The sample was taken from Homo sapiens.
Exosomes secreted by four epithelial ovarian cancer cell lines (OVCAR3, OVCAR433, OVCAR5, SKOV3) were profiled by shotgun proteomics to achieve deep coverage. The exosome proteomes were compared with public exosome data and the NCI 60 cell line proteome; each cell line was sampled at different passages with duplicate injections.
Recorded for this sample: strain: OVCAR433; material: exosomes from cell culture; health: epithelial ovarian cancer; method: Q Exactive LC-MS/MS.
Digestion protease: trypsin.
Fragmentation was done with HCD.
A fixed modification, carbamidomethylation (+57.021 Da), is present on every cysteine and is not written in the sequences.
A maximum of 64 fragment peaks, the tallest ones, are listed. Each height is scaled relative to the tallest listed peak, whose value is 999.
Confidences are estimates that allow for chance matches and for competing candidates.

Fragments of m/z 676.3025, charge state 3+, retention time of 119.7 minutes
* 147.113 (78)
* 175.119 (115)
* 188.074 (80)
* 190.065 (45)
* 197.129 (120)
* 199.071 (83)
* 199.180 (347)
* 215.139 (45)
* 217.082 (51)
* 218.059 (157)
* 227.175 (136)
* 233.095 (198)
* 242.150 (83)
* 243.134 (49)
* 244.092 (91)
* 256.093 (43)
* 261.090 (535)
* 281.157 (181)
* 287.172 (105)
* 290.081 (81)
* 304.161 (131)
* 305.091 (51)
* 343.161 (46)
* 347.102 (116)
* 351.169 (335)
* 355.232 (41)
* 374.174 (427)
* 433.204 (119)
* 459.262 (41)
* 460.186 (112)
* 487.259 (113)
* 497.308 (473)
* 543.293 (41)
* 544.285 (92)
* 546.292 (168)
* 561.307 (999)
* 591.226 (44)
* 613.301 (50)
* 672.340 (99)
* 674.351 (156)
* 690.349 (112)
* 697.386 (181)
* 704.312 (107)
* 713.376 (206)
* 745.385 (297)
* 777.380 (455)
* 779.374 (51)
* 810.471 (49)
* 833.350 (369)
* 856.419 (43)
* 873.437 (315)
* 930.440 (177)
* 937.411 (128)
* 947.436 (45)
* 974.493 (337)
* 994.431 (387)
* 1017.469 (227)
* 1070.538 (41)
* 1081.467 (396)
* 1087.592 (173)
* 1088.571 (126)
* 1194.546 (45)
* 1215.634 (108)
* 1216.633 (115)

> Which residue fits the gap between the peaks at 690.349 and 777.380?
Observed 87.031, residue mass 87.032, matched to serine (S).

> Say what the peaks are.
y1 = 147.113 | y3 = 351.169 | y5 = 561.307 | y5²⁺ = 281.157 | y6 = 690.349 | y7 = 777.380 | y8 = 937.411 | y9 = 994.431 | y10 = 1081.467 | y11 = 1194.546 | b2 = 261.090 | b3 = 374.174 | b4 = 487.259 | b5 = 544.285 | b6 = 704.312 | b7 = 833.350 | y3-CH4SO = 287.172 | y5-CH4SO = 497.308 | y6-H2O = 672.340 | y9-CH4SO = 930.440 | y10-CH4SO = 1017.469 | a2 = 233.095 | a4 = 459.262 | int(GC-CO) = 190.065 | int(SE-H2O) = 199.071 | int(LL-CO) = 199.180 | int(EL-CO) = 215.139 | int(SE) = 217.082 | int(GC) = 218.059 | int(LL) = 227.175 | int(EL) = 243.134 | int(CE) = 290.081 | int(SGC) = 305.091 | int(GCE) = 347.102 | int(LGCE) = 460.186

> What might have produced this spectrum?
MELLGCELSGCSEPLGM(ox)K (prob. 99%)

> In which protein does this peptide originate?
EGF-like repeat and discoidin I-like domain-containing protein 3 (EDIL3, O43854), residues 309 to 326.

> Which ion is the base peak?
m/z 561.307 is labelled y5, which refers to the last 5 residues (PLGMK), charge 1+.

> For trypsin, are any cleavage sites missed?
There are none.